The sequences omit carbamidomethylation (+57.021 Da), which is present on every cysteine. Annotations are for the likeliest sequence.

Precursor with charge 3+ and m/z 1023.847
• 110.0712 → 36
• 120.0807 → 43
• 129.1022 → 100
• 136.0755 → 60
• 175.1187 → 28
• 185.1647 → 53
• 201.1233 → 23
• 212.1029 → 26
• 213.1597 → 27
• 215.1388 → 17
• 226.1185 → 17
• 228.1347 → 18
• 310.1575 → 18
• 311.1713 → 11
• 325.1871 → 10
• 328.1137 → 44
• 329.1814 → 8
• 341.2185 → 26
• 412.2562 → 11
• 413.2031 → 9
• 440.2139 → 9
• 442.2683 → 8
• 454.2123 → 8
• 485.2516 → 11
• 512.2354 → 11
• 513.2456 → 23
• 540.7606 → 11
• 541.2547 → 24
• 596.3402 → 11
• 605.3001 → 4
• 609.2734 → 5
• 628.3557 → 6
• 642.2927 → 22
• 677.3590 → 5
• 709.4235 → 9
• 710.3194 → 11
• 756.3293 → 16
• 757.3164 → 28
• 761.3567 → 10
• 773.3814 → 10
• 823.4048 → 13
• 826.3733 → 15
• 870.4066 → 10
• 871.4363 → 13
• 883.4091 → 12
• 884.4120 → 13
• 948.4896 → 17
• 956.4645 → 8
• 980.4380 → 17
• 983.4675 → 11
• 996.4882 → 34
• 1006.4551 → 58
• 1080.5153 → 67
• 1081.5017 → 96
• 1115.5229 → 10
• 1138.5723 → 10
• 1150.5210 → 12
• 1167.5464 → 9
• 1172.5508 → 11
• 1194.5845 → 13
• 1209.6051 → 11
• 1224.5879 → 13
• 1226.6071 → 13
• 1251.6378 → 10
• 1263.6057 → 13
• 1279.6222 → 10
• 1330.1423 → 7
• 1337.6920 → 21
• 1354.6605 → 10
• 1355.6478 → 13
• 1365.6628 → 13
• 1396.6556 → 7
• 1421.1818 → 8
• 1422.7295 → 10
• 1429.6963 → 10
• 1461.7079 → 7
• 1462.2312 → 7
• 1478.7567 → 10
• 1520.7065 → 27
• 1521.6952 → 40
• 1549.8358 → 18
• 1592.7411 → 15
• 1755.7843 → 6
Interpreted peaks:
454.2123,y3 +CFK
642.2927,y5 +ST
756.3293,y6 +N
983.4675,y8 +NI
1080.5153,y9 +P
540.7606,y9 2+
1520.7065,y13
1115.5229,y19 2+
213.1597,b2 +IV
341.2185,b3 +Q
412.2562,b4 +A
1549.8358,b14
129.1022,y1-H2O
596.3402,b6-H2O
709.4235,b7-H2O
185.1647,a2
325.1871,int. IPN
328.1137,int. PDD
440.2139,int. DIPN
120.0807,imm. F
136.0755,imm. Y
Assignment: IVQATTLLTMDKYAPDDIPNINSTCFK
Estimated confidence: good, 90%
Matched intensity: 38%
Cleavages seen: 10 of 26
Source protein: Afadin (AFDN, P55196)
Position in protein: 846-872
Precursor neutral mass: 3068.519 Da
Order not shown by the fragments: I1-V2, T5-L8, T9-A14, P15-I18, N20-I21, S23-T24, C25-K27

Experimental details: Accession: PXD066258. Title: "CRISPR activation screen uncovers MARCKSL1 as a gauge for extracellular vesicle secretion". The sample is from Homo sapiens. Digest: trypsin. The fragmentation method was HCD.